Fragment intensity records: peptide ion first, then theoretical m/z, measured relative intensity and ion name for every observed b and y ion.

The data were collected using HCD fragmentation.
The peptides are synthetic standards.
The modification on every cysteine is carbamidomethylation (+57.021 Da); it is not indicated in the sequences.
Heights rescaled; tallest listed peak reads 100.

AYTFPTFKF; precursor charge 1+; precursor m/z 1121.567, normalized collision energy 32
  639.350 <100> <y5>
  336.155 <37> <b3>
  235.108 <24> <b2>
  294.181 <20> <y2>
  786.419 <18> <y6>
  441.250 <14> <y3>
  580.277 <7> <b5>

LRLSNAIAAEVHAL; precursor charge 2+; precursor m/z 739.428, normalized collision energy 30
  638.362 <100> <b12 2+>
  1138.658 <93> <b11>
  1039.589 <65> <b10>
  673.881 <64> <b13 2+>
  340.198 <52> <y3>
  520.298 <15> <b10 2+>
  455.777 <13> <b9 2+>
  439.266 <13> <y4>
  420.259 <12> <b8 2+>
  910.547 <12> <b9>
  768.473 <11> <b7>
  839.510 <11> <b8>
  682.886 <11> <y13 2+>
  569.833 <6> <b11 2+>
  639.346 <4> <y6>
  710.383 <4> <y7>
  384.740 <3> <b7 2+>
  132.102 <3> <y1>
  655.389 <3> <b6>
  568.309 <3> <y5>
  203.139 <2> <y2>
  823.467 <2> <y8>
  270.192 <2> <b2>

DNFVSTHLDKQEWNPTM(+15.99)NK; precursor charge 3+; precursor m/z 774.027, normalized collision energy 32
  230.077 <100> <b2>
  606.292 <49> <y5>
  377.146 <35> <b3>
  922.933 <18> <y15 2+>
  720.334 <18> <y6>
  906.414 <14> <y7>
  906.421 <14> <b15 2+>
  147.113 <13> <y1>
  828.894 <13> <y13 2+>
  261.156 <13> <y2>
  972.468 <12> <y16 2+>
  408.191 <12> <y3>
  914.437 <12> <b8>
  1035.456 <11> <y8>

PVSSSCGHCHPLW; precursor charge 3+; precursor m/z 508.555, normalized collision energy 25
  664.269 <100> <y11 2+>
  555.216 <74> <b10 2+>
  660.285 <38> <b12 2+>
  713.803 <34> <y12 2+>
  415.234 <29> <y3>
  197.128 <28> <b2>
  205.097 <26> <y1>
  603.743 <12> <b11 2+>
  318.181 <7> <y2>
  620.753 <6> <y10 2+>
  577.237 <5> <y9 2+>
  712.324 <4> <y5>
  972.366 <4> <b9>
  486.687 <3> <b9 2+>
  906.404 <3> <y7>
  1109.425 <2> <b10>
  284.160 <2> <b3>
  425.195 <1> <y6 2+>
  849.382 <1> <y6>
  533.721 <1> <y8 2+>

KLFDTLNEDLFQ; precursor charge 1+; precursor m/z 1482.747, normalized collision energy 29
  1076.526 <100> <b9>
  1336.678 <100> <b11>
  1189.610 <96> <b10>
  718.413 <50> <b6>
  961.499 <48> <b8>
  504.282 <28> <b4>
  832.456 <20> <b7>
  605.329 <14> <b5>
  979.473 <6> <y8>
  389.255 <5> <b3>

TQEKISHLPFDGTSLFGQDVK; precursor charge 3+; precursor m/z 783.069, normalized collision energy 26
  705.849 <100> <y13 2+>
  937.510 <62> <b8>
  1410.690 <26> <y13>
  1051.542 <25> <y10>
  230.114 <22> <b2>
  824.426 <21> <b7>
  1059.547 <21> <y19 2+>
  648.833 <20> <b11 2+>
  1166.569 <20> <y11>
  762.391 <20> <y14 2+>
  693.357 <17> <y6>
  246.181 <17> <y2>
  893.473 <16> <y8>
  469.259 <16> <b8 2+>
  147.113 <15> <y1>
  412.717 <13> <b7 2+>
  994.520 <12> <y9>
  546.288 <11> <y5>
  806.441 <10> <y7>
  591.319 <9> <b10 2+>
  1313.637 <8> <y12>
  771.383 <7> <b14 2+>
  874.436 <7> <y16 2+>
  727.867 <7> <b13 2+>
  359.156 <6> <b3>
  995.026 <6> <y18 2+>
  901.460 <6> <b16 2+>
  517.785 <5> <b9 2+>
  930.978 <4> <y17 2+>